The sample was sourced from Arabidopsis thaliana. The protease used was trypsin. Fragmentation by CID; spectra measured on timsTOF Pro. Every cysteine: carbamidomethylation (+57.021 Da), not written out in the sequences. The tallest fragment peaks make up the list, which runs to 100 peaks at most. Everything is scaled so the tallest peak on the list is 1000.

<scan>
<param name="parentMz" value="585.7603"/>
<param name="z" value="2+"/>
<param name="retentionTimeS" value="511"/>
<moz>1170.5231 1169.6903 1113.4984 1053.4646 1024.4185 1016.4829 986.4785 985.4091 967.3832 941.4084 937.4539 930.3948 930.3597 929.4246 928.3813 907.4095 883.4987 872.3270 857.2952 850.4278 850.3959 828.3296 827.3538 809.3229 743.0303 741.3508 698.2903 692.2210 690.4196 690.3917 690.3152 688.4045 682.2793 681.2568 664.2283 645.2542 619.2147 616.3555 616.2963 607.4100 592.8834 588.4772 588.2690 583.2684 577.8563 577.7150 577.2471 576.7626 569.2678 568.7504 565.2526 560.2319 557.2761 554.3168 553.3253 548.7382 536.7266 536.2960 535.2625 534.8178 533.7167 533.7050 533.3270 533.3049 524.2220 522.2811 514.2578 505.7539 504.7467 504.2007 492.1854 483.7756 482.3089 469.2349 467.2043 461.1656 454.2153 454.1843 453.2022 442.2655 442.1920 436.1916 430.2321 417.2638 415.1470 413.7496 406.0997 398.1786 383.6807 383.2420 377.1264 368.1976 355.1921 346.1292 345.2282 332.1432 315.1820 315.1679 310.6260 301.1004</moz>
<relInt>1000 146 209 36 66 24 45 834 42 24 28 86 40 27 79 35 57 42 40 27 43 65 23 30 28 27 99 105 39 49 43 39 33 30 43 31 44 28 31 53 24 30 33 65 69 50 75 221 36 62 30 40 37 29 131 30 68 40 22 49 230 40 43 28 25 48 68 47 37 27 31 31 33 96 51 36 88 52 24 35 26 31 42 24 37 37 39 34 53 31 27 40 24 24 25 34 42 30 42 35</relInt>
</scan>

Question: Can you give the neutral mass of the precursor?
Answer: Subtract 1.00728 from the m/z and multiply the result by 2: 1169.506 Da.

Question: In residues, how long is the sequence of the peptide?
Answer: Length: 10 residues.

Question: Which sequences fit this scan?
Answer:
- GKGTEDECFK	confident, 99%

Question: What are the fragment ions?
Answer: int TED = 346.1292, y(3) = 454.2153, b(9)-NH3^2 = 504.2007, y(9)-NH3^2 = 548.7382, y(4)-H2O = 565.2526, p-H2O^2 = 576.7626, p-NH3^2 = 577.2471, y(4) = 583.2684, b(6) = 588.2690, y(5)-NH3 = 681.2568, y(5) = 698.2903, y(6)-H2O = 809.3229, y(7) = 928.3813, y(8)-H2O = 967.3832, y(8) = 985.4091, b(9) = 1024.4185, y(9) = 1113.4984, p = 1170.5231

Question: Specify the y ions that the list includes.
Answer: y3, y4, y5, y7, y8 and y9.

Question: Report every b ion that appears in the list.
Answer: b6 and b9.

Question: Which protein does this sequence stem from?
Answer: Glycine-rich RNA-binding protein RZ1B (RZ1B, O22703), residues 110 to 119; it is shared, with other genes numbering 1.